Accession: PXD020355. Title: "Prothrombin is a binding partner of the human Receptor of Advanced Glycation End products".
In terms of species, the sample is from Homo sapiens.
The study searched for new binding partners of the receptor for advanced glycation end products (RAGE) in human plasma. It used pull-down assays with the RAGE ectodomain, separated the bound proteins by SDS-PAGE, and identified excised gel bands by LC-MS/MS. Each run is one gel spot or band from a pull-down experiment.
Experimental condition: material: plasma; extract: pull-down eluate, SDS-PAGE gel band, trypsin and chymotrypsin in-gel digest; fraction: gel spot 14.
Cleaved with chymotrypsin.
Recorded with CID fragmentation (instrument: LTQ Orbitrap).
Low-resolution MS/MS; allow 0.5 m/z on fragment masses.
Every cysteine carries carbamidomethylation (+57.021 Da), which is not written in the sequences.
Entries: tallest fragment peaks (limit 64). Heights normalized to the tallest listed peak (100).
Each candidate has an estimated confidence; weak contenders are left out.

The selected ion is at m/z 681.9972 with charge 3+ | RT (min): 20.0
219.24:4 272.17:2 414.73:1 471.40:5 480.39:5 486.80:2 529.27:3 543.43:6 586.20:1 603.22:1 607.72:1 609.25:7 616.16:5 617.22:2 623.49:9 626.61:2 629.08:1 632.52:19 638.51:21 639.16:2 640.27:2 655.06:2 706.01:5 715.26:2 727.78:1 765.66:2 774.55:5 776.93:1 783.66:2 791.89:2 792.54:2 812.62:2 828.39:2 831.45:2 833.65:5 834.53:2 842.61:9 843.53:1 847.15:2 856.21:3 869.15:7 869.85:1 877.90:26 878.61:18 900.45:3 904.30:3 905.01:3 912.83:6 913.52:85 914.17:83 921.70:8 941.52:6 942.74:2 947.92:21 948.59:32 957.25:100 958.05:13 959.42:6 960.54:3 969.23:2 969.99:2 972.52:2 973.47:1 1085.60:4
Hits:
1. SDYIHPVCLPDRETAASL, 0.99
Modified residues: only the fixed ones
Molecular formula: C88H138N24O30S
Calculated mass: 2042.9731 Da
Precursor mass error: -1.6 ppm
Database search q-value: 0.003
Taxon: Homo sapiens
Precursor neutral mass: 2042.970 Da
Stretches of unproven order: S1-D2, Y3-H5, P6-C8, P10-E13
Peaks accounted for:
  957.25 b17^2
  913.52 b16^2
  877.90 b15^2
  638.51 b17^3
  947.92 b17-H2O^2
  632.52 b17-H2O^3
  842.61 b14^2
  921.70 y16^2
  941.52 y9-H2O
  543.43 b9^2
  959.42 y9
  616.16 b5
  480.39 y9^2
  219.24 y2
  1085.60 b9
  960.54 y9 iso1
  972.52 b8
  791.89 b13^2
  617.22 b5 iso1
  486.80 b8^2
  973.47 b8 iso1